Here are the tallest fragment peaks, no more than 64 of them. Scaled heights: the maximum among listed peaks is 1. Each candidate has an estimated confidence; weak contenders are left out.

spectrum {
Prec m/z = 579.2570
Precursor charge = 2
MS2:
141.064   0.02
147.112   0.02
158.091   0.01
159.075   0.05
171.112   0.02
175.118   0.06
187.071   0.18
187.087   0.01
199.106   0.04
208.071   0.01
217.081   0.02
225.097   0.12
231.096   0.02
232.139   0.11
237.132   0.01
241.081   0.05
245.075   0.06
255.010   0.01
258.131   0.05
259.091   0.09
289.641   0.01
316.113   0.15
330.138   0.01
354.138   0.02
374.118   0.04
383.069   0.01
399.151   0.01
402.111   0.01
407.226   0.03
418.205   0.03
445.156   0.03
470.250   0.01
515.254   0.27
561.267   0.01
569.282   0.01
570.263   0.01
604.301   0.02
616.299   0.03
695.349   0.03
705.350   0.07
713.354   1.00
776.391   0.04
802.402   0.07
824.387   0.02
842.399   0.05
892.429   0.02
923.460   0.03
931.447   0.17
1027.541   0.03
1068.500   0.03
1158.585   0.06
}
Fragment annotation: y1 +R 175.118, y2 +G 232.139, y4 +AD 418.205, y5 +P 515.254, y5^2+ 258.131, y6 +T 616.299, y7 +P 713.354, y8 +E 842.399, b2 +AD 187.071, b3 +E 316.113, b4 +E 445.156, y1-NH3 158.091, y3-NH3 330.138, y7-H2O 695.349, y8-H2O 824.387, a2 159.075, int. PT-CO 171.112, int. PT 199.106, int. DE-CO 217.081, int. EE-CO 231.096, int. EE-H2O 241.081, int. DE 245.075, int. EE 259.091, int. DEE 374.118
Best candidate: ADEEPTPADGR (near certain)
Modifications: none
Theoretical neutral mass: 1156.4996 Da
Explained intensity: 73%
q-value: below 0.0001
Protein: Uncharacterized protein KIAA1143 (KIAA1143, Q96AT1)
Species: Homo sapiens
Neutral mass: 1156.499 Da
Stretches of unproven order: A1-D2, A8-D9

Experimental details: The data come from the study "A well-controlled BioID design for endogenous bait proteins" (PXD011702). The origin of the sample is Homo sapiens. Protease used: trypsin. Spectrometer: Q Exactive. These are deconvoluted peaks, so an ion of higher charge, the precursor included, can appear at its 1+ m/z.